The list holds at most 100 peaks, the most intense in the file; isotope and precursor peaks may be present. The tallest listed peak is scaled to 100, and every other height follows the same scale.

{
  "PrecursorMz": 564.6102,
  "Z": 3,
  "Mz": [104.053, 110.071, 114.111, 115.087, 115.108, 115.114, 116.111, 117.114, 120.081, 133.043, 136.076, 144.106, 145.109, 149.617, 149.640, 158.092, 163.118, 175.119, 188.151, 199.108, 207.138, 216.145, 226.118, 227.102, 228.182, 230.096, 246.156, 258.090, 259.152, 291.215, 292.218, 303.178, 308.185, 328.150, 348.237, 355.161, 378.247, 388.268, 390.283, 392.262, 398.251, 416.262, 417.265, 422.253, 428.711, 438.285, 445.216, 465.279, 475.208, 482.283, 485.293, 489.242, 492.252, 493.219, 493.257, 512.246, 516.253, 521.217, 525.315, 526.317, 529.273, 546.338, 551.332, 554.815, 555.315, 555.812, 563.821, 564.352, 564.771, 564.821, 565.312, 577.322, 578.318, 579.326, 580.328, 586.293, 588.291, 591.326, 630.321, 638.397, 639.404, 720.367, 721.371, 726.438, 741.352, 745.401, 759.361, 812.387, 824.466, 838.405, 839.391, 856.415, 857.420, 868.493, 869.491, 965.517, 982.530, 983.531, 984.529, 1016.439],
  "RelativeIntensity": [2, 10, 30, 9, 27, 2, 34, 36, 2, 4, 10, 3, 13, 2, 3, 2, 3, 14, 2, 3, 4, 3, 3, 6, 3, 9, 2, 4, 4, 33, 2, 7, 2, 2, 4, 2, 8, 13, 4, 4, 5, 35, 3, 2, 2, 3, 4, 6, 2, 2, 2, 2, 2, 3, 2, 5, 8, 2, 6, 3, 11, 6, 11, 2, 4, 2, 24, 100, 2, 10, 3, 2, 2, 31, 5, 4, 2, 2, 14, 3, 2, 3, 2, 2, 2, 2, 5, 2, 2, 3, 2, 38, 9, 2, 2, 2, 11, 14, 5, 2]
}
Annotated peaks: y1 at 175.119, y4 at 529.273, y5 at 630.321, y6 at 759.361, y7 at 856.415, y7^2 at 428.711, y8 at 1016.439, b1 at 216.145, b2 at 303.178, b3 at 416.262, b4 at 579.326, y1-NH3 at 158.092, y4-NH3 at 512.246, y6-H2O at 741.352, y7-H2O at 838.405, y7-NH3 at 839.391, b3-H2O at 398.251, a1 at 188.151, a3 at 388.268, a4 at 551.332, internal-TP at 199.108, internal-PQ at 226.118, internal-PE at 227.102, internal-PC(+57.02)-CO at 230.096, internal-PC(+57.02) at 258.090, internal-PET at 328.150, internal-PQE at 355.161, imm. C(cam) at 133.043, imm. Y at 136.076, intact tag at 145.109, reporter at 114.111, reporter at 115.108, reporter at 115.114, reporter at 116.111, reporter at 117.114, b3 13C at 417.265, b4 13C at 580.328, y7 13C at 857.420
Top candidate: (+144.10)-ASLYPC(+57.02)PETPQER
Estimated probability: 0.99
Close rivals: nothing close
Elemental formula: C70[13C]3H114N19[15N]O24S
Theoretical neutral mass: 1690.8107 Da
Precursor mass error: -1.1 ppm
Matched intensity: 52%
Bonds covered: 10 of 12
Protein's organism: Mus musculus
Precursor neutral mass: 1690.809 Da
Residues the ladder does not order: P10-E12

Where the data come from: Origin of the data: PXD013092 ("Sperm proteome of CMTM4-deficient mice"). The analysed material came from Mus musculus. Proteins were proteolysed with trypsin. Instrument used: Q Exactive.